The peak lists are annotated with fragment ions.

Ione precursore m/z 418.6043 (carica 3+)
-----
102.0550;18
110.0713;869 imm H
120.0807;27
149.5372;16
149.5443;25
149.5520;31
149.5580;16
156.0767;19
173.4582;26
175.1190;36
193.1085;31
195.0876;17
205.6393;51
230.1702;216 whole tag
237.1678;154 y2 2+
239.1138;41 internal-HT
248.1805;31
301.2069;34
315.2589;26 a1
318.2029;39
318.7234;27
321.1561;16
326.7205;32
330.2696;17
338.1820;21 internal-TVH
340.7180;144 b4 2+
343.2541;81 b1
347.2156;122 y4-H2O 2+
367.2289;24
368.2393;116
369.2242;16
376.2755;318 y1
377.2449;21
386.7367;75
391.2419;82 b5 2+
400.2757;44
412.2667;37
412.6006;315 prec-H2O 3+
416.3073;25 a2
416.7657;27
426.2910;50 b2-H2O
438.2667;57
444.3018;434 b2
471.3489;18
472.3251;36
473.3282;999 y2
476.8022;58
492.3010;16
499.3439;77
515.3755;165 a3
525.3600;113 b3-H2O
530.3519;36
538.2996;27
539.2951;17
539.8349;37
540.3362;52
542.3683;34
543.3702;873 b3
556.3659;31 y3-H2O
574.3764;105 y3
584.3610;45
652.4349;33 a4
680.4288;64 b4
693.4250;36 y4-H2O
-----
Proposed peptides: {"(+229.16)-LTVHTPK(+229.16)": "99%"}
Modifications: a TMT 6/10/11-plex tag on the N-terminus and a TMT 6/10/11-plex tag on K7
Theoretical neutral mass: 1252.7909 Da
Precursor error: +0.1 ppm
Explained intensity: 79%
Backbone bonds with an ion: 6 of 6
Organism: Homo sapiens
Residues whose order the peaks leave open: none

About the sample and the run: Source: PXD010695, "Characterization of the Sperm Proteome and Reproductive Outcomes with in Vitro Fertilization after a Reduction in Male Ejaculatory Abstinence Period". Material from Homo sapiens was analysed. The digestion used trypsin. Data were collected with HCD fragmentation on Orbitrap Fusion.